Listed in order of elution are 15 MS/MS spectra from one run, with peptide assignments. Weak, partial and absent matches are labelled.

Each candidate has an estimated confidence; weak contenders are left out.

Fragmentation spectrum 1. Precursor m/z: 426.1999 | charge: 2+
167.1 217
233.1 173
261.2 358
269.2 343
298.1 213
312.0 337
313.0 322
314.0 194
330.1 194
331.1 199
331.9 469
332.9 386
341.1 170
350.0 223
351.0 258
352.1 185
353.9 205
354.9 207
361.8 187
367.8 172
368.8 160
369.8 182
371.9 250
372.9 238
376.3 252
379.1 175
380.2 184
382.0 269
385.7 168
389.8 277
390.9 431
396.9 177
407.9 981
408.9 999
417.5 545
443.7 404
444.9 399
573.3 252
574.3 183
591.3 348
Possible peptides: {"EMSKDNK": "55%"}
Fragment ions:
167.1 217 <unassigned>
233.1 173 <a2>
261.2 358 <b2 or y2>
269.2 343 <unassigned>
298.1 213 <unassigned>
312.0 337 <unassigned>
313.0 322 <unassigned>
314.0 194 <unassigned>
330.1 194 <unassigned>
331.1 199 <unassigned>
331.9 469 <unassigned>
332.9 386 <unassigned>
341.1 170 <unassigned>
350.0 223 <unassigned>
351.0 258 <unassigned>
352.1 185 <unassigned>
353.9 205 <unassigned>
354.9 207 <unassigned>
361.8 187 <y6 2+>
367.8 172 <unassigned>
368.8 160 <unassigned>
369.8 182 <unassigned>
371.9 250 <unassigned>
372.9 238 <unassigned>
376.3 252 <y3>
379.1 175 <unassigned>
380.2 184 <unassigned>
382.0 269 <unassigned>
385.7 168 <unassigned>
389.8 277 <unassigned>
390.9 431 <unassigned>
396.9 177 <unassigned>
407.9 981 <unassigned>
408.9 999 <unassigned>
417.5 545 <parent-H2O 2+>
443.7 404 <unassigned>
444.9 399 <unassigned>
573.3 252 <b5-H2O>
574.3 183 <unassigned>
591.3 348 <y5>

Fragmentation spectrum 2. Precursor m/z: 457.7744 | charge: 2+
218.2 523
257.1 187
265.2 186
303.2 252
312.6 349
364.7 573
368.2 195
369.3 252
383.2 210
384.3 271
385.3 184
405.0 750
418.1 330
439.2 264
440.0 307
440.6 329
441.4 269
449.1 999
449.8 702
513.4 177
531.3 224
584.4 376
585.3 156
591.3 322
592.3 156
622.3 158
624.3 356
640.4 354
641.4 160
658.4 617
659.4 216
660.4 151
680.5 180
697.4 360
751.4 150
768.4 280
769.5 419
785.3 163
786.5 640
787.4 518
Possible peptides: {"KQQQAIAK": "98%"}
Chemical formula: C39H71N13O12 | Matched intensity: 38% | Order not fixed by the main ion series: Q3-A5
Fragment ions:
218.2 523 <y2>
257.1 187 <b2>
265.2 186 <unassigned>
303.2 252 <unassigned>
312.6 349 <unassigned>
364.7 573 <unassigned>
368.2 195 <b3-NH3>
369.3 252 <unassigned>
383.2 210 <unassigned>
384.3 271 <unassigned>
385.3 184 <unassigned>
405.0 750 <unassigned>
418.1 330 <unassigned>
439.2 264 <unassigned>
440.0 307 <unassigned>
440.6 329 <unassigned>
441.4 269 <unassigned>
449.1 999 <parent-H2O 2+>
449.8 702 <unassigned>
513.4 177 <b4 or y5-NH3>
531.3 224 <unassigned>
584.4 376 <b5>
585.3 156 <b5 13C>
591.3 322 <unassigned>
592.3 156 <unassigned>
622.3 158 <unassigned>
624.3 356 <unassigned>
640.4 354 <unassigned>
641.4 160 <unassigned>
658.4 617 <y6>
659.4 216 <y6 13C>
660.4 151 <unassigned>
680.5 180 <b6-NH3>
697.4 360 <b6>
751.4 150 <b7-NH3>
768.4 280 <b7>
769.5 419 <unassigned>
785.3 163 <unassigned>
786.5 640 <y7>
787.4 518 <unassigned>

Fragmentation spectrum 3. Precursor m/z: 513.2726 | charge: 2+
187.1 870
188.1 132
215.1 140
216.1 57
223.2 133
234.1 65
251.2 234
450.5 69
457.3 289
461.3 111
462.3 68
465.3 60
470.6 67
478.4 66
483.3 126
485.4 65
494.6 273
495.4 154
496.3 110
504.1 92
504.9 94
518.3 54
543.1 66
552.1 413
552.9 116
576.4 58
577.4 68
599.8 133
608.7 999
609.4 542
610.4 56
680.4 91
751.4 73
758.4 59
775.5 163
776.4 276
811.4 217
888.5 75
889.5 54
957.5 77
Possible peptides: {"HLNLSDAQK": "90%"}
Chemical formula: C43H72N14O15 | Matched intensity: 18% | Order not fixed by the main ion series: N3-L4, Q8-K9
Fragment ions:
187.1 870 <unassigned>
188.1 132 <unassigned>
215.1 140 <unassigned>
216.1 57 <unassigned>
223.2 133 <a2>
234.1 65 <b2-NH3>
251.2 234 <b2>
450.5 69 <unassigned>
457.3 289 <unassigned>
461.3 111 <y4>
462.3 68 <unassigned>
465.3 60 <unassigned>
470.6 67 <unassigned>
478.4 66 <b4>
483.3 126 <unassigned>
485.4 65 <unassigned>
494.6 273 <unassigned>
495.4 154 <unassigned>
496.3 110 <unassigned>
504.1 92 <parent-H2O 2+>
504.9 94 <unassigned>
518.3 54 <unassigned>
543.1 66 <unassigned>
552.1 413 <unassigned>
552.9 116 <unassigned>
576.4 58 <unassigned>
577.4 68 <unassigned>
599.8 133 <unassigned>
608.7 999 <unassigned>
609.4 542 <unassigned>
610.4 56 <unassigned>
680.4 91 <b6>
751.4 73 <b7>
758.4 59 <y7-NH3>
775.5 163 <y7>
776.4 276 <unassigned>
811.4 217 <unassigned>
888.5 75 <y8>
889.5 54 <y8 13C>
957.5 77 <unassigned>

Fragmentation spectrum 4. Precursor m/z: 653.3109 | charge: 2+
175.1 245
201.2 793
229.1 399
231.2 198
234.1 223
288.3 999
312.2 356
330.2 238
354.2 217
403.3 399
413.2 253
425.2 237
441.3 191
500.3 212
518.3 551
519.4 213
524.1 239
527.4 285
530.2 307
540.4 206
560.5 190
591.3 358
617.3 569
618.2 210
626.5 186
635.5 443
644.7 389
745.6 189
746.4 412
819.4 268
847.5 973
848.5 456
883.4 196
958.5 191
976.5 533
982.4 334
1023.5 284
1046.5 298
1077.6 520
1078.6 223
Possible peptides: unassigned

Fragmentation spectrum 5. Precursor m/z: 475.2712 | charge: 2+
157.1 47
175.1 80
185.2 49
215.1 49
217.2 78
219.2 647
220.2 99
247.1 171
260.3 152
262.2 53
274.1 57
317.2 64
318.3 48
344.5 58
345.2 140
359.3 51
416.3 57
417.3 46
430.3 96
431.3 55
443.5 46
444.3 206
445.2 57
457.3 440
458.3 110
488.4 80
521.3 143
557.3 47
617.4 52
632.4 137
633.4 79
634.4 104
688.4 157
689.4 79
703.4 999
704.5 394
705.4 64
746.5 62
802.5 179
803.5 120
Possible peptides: {"FVASDAVLK": "98%"}
Chemical formula: C44H72N10O13 | Matched intensity: 50% | Order not fixed by the main ion series: S4-D5, L8-K9
Fragment ions:
157.1 47 <unassigned>
175.1 80 <unassigned>
185.2 49 <unassigned>
215.1 49 <unassigned>
217.2 78 <unassigned>
219.2 647 <a2>
220.2 99 <unassigned>
247.1 171 <b2>
260.3 152 <y2>
262.2 53 <unassigned>
274.1 57 <unassigned>
317.2 64 <unassigned>
318.3 48 <unassigned>
344.5 58 <unassigned>
345.2 140 <unassigned>
359.3 51 <y3>
416.3 57 <unassigned>
417.3 46 <unassigned>
430.3 96 <y4>
431.3 55 <unassigned>
443.5 46 <unassigned>
444.3 206 <unassigned>
445.2 57 <unassigned>
457.3 440 <unassigned>
458.3 110 <unassigned>
488.4 80 <unassigned>
521.3 143 <unassigned>
557.3 47 <unassigned>
617.4 52 <unassigned>
632.4 137 <y6>
633.4 79 <unassigned>
634.4 104 <unassigned>
688.4 157 <unassigned>
689.4 79 <unassigned>
703.4 999 <y7>
704.5 394 <y7 13C>
705.4 64 <unassigned>
746.5 62 <unassigned>
802.5 179 <y8>
803.5 120 <unassigned>

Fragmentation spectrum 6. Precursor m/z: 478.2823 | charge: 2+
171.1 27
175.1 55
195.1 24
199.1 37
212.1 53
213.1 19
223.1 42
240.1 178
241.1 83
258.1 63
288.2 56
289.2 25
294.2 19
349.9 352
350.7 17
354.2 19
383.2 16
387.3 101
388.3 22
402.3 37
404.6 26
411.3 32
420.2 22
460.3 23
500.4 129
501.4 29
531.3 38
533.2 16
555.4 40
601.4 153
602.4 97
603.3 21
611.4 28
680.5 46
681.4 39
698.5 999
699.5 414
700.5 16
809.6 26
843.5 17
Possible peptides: {"EQPTLVIR": "98%"}
Chemical formula: C42H74N12O13 | Matched intensity: 76% | Order not fixed by the main ion series: E1-Q2
Fragment ions:
171.1 27 <unassigned>
175.1 55 <y1>
195.1 24 <unassigned>
199.1 37 <unassigned>
212.1 53 <unassigned>
213.1 19 <unassigned>
223.1 42 <unassigned>
240.1 178 <b2-H2O>
241.1 83 <unassigned>
258.1 63 <b2>
288.2 56 <y2>
289.2 25 <unassigned>
294.2 19 <unassigned>
349.9 352 <y6 2+>
350.7 17 <unassigned>
354.2 19 <unassigned>
383.2 16 <unassigned>
387.3 101 <y3>
388.3 22 <y3 13C>
402.3 37 <unassigned>
404.6 26 <unassigned>
411.3 32 <unassigned>
420.2 22 <unassigned>
460.3 23 <unassigned>
500.4 129 <y4>
501.4 29 <y4 13C>
531.3 38 <unassigned>
533.2 16 <unassigned>
555.4 40 <unassigned>
601.4 153 <y5>
602.4 97 <unassigned>
603.3 21 <unassigned>
611.4 28 <unassigned>
680.5 46 <y6-H2O>
681.4 39 <unassigned>
698.5 999 <y6>
699.5 414 <y6 13C>
700.5 16 <unassigned>
809.6 26 <y7-NH3>
843.5 17 <unassigned>

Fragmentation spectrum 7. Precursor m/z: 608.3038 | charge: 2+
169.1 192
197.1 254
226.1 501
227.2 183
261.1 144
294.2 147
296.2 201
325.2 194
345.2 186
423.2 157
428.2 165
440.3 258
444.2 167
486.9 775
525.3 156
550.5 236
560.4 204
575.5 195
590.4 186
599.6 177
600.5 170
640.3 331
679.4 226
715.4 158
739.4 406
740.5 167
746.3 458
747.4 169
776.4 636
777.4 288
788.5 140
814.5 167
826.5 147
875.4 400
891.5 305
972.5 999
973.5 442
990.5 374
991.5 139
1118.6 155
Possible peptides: {"PQVDPELFDR": "95%"}
Chemical formula: C54H82N14O18 | Matched intensity: 31% | Order not fixed by the main ion series: E6-R10
Fragment ions:
169.1 192 <unassigned>
197.1 254 <unassigned>
226.1 501 <b2>
227.2 183 <unassigned>
261.1 144 <unassigned>
294.2 147 <unassigned>
296.2 201 <unassigned>
325.2 194 <b3>
345.2 186 <unassigned>
423.2 157 <b4-NH3>
428.2 165 <unassigned>
440.3 258 <b4>
444.2 167 <unassigned>
486.9 775 <unassigned>
525.3 156 <unassigned>
550.5 236 <unassigned>
560.4 204 <unassigned>
575.5 195 <unassigned>
590.4 186 <unassigned>
599.6 177 <parent-H2O 2+>
600.5 170 <unassigned>
640.3 331 <unassigned>
679.4 226 <y5>
715.4 158 <unassigned>
739.4 406 <unassigned>
740.5 167 <unassigned>
746.3 458 <unassigned>
747.4 169 <unassigned>
776.4 636 <y6>
777.4 288 <y6 13C>
788.5 140 <unassigned>
814.5 167 <unassigned>
826.5 147 <unassigned>
875.4 400 <unassigned>
891.5 305 <y7>
972.5 999 <unassigned>
973.5 442 <unassigned>
990.5 374 <y8>
991.5 139 <y8 13C>
1118.6 155 <y9>

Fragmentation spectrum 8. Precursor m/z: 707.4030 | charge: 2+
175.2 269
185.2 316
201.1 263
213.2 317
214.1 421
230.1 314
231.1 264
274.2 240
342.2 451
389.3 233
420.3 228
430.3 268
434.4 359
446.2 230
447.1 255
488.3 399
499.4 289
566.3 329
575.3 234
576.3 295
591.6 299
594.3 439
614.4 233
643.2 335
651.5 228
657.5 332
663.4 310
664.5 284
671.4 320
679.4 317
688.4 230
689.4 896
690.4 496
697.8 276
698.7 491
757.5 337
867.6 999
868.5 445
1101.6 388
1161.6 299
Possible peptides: unassigned

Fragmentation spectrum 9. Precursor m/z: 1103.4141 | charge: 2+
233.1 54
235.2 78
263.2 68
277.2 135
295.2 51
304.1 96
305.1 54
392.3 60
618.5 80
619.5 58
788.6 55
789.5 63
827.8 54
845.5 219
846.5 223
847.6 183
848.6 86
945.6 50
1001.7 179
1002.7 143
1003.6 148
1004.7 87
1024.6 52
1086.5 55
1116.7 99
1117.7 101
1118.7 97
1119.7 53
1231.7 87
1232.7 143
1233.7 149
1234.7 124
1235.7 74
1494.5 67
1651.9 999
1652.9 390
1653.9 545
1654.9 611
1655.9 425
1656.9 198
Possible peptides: no reliable match

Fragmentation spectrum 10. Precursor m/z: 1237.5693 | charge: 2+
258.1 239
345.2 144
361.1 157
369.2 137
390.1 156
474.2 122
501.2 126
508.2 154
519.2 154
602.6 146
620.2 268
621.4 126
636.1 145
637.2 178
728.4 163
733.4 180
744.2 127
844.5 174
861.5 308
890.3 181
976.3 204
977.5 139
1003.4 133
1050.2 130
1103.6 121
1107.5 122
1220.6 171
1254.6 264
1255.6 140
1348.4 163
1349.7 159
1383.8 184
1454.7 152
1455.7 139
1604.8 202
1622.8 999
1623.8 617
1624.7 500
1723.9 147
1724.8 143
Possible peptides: no confident match

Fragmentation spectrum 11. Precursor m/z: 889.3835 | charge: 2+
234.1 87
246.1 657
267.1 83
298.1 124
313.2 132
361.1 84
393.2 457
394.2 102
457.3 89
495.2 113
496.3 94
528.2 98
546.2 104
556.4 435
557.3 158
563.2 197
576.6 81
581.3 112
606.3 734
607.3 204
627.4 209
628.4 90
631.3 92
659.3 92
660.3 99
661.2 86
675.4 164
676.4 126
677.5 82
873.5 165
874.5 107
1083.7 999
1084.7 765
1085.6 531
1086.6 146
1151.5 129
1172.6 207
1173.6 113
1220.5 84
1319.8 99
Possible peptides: no confident match

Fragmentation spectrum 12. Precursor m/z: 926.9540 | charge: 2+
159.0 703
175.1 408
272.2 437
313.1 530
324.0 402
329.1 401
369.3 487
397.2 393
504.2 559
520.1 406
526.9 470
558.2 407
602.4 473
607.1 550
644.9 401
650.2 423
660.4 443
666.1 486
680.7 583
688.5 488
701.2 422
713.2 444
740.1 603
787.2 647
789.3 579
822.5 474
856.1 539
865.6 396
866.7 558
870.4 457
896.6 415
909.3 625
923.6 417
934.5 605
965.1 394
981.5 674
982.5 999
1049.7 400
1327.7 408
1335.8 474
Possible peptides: no reliable match

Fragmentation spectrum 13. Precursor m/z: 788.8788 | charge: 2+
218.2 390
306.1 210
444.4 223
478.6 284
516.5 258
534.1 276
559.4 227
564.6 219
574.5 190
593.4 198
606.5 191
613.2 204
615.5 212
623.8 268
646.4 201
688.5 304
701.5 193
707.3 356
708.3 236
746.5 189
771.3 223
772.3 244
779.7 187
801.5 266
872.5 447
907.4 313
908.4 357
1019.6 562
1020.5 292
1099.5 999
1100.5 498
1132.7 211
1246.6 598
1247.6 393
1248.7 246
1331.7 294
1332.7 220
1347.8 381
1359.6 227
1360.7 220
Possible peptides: {"EWQIMAPGADFPSK": "40%"}
Fragment ions:
218.2 390 <unassigned>
306.1 210 <unassigned>
444.4 223 <b3>
478.6 284 <y4>
516.5 258 <unassigned>
534.1 276 <unassigned>
559.4 227 <unassigned>
564.6 219 <unassigned>
574.5 190 <unassigned>
593.4 198 <y5>
606.5 191 <unassigned>
613.2 204 <unassigned>
615.5 212 <unassigned>
623.8 268 <unassigned>
646.4 201 <y6-H2O>
688.5 304 <b5>
701.5 193 <unassigned>
707.3 356 <unassigned>
708.3 236 <unassigned>
746.5 189 <unassigned>
771.3 223 <unassigned>
772.3 244 <unassigned>
779.7 187 <parent-H2O 2+>
801.5 266 <y8-NH3>
872.5 447 <y9-NH3>
907.4 313 <unassigned>
908.4 357 <unassigned>
1019.6 562 <unassigned>
1020.5 292 <unassigned>
1099.5 999 <b10>
1100.5 498 <b10 13C>
1132.7 211 <unassigned>
1246.6 598 <b11>
1247.6 393 <b11 13C>
1248.7 246 <unassigned>
1331.7 294 <unassigned>
1332.7 220 <unassigned>
1347.8 381 <unassigned>
1359.6 227 <unassigned>
1360.7 220 <unassigned>

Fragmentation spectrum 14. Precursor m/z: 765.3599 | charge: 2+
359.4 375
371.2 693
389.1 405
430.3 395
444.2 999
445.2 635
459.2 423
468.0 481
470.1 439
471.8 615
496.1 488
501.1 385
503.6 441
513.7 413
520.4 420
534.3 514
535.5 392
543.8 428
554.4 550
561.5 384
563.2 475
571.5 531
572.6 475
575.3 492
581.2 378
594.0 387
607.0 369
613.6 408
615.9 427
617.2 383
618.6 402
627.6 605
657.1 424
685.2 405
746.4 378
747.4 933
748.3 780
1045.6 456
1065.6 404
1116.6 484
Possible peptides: no reliable match

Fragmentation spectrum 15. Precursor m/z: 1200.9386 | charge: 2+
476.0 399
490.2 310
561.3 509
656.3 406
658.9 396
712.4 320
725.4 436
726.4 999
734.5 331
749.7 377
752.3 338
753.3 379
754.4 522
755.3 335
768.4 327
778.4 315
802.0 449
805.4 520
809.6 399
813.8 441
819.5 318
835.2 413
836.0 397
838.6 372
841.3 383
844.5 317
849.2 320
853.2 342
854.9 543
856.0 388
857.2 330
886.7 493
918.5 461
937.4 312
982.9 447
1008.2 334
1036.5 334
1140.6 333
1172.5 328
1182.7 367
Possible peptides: unknown

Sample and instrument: Pooled cell aggregates bead-beaten, 30 kDa filter washed, FASP with DTT/iodoacetamide and trypsin; nanoLC C18 30 min gradient, Orbitrap Fusion Lumos positive ESI data-dependent acquisition, label-free. Enzyme: trypsin. Data were collected with HCD fragmentation on Orbitrap Fusion Lumos. MS2 resolution: low (0.5 m/z tolerance).